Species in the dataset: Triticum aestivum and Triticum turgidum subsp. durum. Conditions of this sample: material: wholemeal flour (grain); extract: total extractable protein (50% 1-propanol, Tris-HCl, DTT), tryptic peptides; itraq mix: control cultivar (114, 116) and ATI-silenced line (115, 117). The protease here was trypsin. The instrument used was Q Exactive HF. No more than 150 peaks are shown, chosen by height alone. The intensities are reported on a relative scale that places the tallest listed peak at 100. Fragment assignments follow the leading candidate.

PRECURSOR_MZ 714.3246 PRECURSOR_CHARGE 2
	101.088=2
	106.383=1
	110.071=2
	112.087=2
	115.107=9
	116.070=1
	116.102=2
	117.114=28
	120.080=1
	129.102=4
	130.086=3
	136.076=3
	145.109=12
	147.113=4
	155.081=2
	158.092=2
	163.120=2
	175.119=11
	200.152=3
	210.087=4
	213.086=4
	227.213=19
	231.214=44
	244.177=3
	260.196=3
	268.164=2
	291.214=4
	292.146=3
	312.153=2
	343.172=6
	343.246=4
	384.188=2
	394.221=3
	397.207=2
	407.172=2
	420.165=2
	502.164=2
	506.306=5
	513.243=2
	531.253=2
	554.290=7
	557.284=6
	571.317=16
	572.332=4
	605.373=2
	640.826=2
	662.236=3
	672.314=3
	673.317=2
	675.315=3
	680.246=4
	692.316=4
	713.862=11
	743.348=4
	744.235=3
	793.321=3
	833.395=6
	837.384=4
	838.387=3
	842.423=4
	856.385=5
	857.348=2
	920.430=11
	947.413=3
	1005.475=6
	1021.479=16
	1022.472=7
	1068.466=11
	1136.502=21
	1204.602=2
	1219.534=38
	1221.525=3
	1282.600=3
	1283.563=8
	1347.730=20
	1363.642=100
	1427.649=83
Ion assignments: y1 = 175.119 | y5 = 571.317 | y7 = 833.395 | y8 = 920.430 | y9 = 1021.479 | y10 = 1136.502 | b1 = 292.146 | b2 = 407.172 | b5 = 744.235 | y1-NH3 = 158.092 | y5-NH3 = 554.290 | b2-CH4SO = 343.172 | b4-CH4SO = 531.253 | b5-CH4SO = 680.246 | prec = 1427.649 | immonium R-NH3 = 112.087 | tag ion = 145.109 | reporter = 115.107 | reporter = 116.102 | reporter = 117.114
Top hit: [iTRAQ4plex]-M[Oxidation]DTSC[Methylthio]IPGLER, 0.99
Modified residues: an iTRAQ 4-plex tag on the N-terminus, oxidation on M1 and methylthio (MMTS) blocking on C5
Formula: C54[13C]3H98N15[15N]O20S3
Share of listed intensity explained: 38%
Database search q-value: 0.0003